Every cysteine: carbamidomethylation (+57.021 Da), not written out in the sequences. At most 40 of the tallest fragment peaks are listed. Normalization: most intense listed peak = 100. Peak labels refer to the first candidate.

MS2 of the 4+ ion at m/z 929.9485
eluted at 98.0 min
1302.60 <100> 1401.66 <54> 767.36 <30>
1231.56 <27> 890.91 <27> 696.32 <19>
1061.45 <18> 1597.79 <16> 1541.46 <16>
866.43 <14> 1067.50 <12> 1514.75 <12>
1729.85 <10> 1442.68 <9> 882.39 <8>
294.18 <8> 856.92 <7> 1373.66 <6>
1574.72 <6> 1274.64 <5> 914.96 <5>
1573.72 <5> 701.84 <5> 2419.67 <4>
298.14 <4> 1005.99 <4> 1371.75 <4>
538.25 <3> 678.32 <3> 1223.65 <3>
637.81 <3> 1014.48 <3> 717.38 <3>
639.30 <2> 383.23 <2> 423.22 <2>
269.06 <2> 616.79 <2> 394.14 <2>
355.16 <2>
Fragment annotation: y2 at 294.18, int. MFD at 394.14, y3 at 423.22, y4 at 538.25, y5 at 639.30, y6-H2O at 678.32, y6 at 696.32, y7 at 767.36, b16-NH3++ at 856.92, y8 at 866.43, b17++ at 914.96, b19-NH3++ at 1014.48, b9 at 1061.45, y10 at 1067.50, b11 at 1231.56, b12 at 1302.60, b25-H2O++ at 1373.66, b13 at 1401.66, y13 at 1442.68, b14 at 1514.75, y14 at 1573.72, y14 13C at 1574.72, b15-H2O at 1597.79, b16 at 1729.85
Sequences that fit:
1) HNALHQMNDLGAVITNVESVMFDLNSVAGTDEFK | 99%
Mods: none
Elemental formula: C160H250N44O54S2
Monoisotopic mass: 3715.7610 Da
Precursor mass error: +1.0 ppm
Cleavages seen: 17 of 33
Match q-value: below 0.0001
Order taken from the database: H1-D9, L10-G11, T15-N16, E18-V20, F22-L24, N25-S26, F33-K34

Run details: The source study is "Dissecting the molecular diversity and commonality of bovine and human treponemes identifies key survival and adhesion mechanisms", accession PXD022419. The sample: organism: Treponema phagedenis; material: cell pellet. The protease here was trypsin. What were the spectra measured on? Q Exactive.